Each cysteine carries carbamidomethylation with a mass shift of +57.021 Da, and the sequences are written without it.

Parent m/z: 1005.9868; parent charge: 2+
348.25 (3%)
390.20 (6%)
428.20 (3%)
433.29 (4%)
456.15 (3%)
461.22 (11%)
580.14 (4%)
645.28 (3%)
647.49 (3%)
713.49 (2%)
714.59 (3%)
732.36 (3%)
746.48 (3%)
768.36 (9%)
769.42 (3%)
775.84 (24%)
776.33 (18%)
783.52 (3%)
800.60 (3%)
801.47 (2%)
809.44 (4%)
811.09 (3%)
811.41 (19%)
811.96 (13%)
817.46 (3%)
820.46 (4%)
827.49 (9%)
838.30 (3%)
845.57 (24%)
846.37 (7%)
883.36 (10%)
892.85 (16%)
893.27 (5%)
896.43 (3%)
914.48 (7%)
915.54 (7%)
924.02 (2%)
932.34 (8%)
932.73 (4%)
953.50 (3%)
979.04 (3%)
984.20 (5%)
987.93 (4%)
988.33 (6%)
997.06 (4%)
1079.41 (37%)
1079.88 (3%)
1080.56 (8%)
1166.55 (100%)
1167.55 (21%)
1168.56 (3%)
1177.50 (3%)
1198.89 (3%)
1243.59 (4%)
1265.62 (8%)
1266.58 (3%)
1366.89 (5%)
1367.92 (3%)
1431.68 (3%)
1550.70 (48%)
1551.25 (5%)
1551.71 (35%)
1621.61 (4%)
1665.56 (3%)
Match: LLYAPSTVSPVDSTCGTSR
Match confidence: 99%
Competing matches: none
Mods: only the fixed ones | Formula: C85H139N23O31S | Calculated mass: 2009.9728 Da | Matched intensity: 68% | Bonds covered: 10 of 18 | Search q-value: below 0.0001 | Species: Prymnesium parvum
Annotation: 390.20 (b3) | 433.29 (a4) | 461.22 (b4) | 580.14 (y5) | 645.28 (b6) | 746.48 (b7) | 768.36 (y7) | 769.42 (y7 isotope) | 775.84 (y15^2) | 811.41 (y16^2) | 817.46 (a8) | 827.49 (b8-H2O) | 845.57 (b8) | 846.37 (b8 isotope) | 883.36 (y8) | 892.85 (y17^2) | 914.48 (b9-H2O) | 932.34 (b9) | 997.06 (precursor-H2O^2) | 1079.41 (y10) | 1166.55 (y11) | 1167.55 (y11 isotope) | 1243.59 (b12) | 1265.62 (y12) | 1266.58 (y12 isotope) | 1431.68 (b14) | 1550.70 (y15)

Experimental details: Sample species: Prymnesium parvum. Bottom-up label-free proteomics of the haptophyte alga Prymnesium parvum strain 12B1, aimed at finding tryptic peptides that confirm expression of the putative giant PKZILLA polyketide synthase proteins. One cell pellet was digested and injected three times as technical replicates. Sample details: strain: 12B1; material: lyophilized cell pellet; extract: tryptic peptides (urea/SDS lysate). Proteins were cut into peptides with trypsin. Mass spectrometer: Orbitrap Fusion. Fragmentation method: CID. Fragment masses are of low resolution, good to about 0.5 m/z.